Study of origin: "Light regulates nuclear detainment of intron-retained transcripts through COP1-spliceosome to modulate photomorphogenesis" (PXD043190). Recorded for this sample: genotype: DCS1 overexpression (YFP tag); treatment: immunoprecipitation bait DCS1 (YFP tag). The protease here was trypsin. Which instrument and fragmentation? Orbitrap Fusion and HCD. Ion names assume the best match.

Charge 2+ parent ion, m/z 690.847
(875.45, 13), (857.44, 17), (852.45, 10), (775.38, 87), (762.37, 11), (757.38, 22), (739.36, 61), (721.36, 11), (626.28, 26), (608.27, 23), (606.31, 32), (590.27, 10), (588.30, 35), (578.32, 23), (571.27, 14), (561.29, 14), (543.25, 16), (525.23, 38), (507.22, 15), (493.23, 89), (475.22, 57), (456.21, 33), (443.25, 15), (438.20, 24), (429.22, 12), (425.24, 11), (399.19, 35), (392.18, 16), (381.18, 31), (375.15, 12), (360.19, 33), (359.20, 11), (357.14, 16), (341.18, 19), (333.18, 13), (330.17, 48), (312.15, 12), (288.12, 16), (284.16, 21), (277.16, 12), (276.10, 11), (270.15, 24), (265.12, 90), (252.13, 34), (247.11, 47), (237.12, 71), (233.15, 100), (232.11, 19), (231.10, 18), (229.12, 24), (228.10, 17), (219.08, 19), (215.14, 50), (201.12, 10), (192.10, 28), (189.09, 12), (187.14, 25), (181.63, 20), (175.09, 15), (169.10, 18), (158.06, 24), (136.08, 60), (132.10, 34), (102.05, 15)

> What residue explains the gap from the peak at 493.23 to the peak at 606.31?
Here the gap is 113.08, a match for leucine or isoleucine (L/I) with its residue mass of 113.08.

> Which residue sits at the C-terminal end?
It is leucine or isoleucine (L/I).

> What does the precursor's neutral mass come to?
Multiplying (m/z − 1.00728) by 2 gives a neutral mass of 1379.679 Da.

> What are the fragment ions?
132.10 is y1 +L, 233.15 is y2 +T, 775.38 is y8, 265.12 is b2 +YT, 493.23 is b4 +ID, 606.31 is b5 +L, 875.45 is b8 +PAT, 215.14 is y2-H2O, 359.20 is y4-H2O, 757.38 is y8-H2O, 247.11 is b2-H2O, 360.19 is b3-H2O, 475.22 is b4-H2O, 588.30 is b5-H2O, 857.44 is b8-H2O, 237.12 is a2, 578.32 is a5, 169.10 is int(PA), 189.09 is int(ST), 201.12 is int(ID-CO), 229.12 is int(ID), 231.10 is int(TE), 252.13 is int(PAT-H2O), 270.15 is int(PAT), 288.12 is int(TEG), 312.15 is int(TID-H2O), 330.17 is int(TID), 375.15 is int(TEGS), 399.19 is int(PATE), 443.25 is int(TIDL), 456.21 is int(PATEG), 543.25 is int(PATEGS), 102.05 is immonium E, 136.08 is immonium Y

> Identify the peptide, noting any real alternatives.
* YTIDLPATEGSTL (prob. 99%)

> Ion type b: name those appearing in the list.
b2, b4, b5 and b8.

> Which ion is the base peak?
Assignment for m/z 233.15: y2, i.e. the last 2 residues (TL), charge 1+.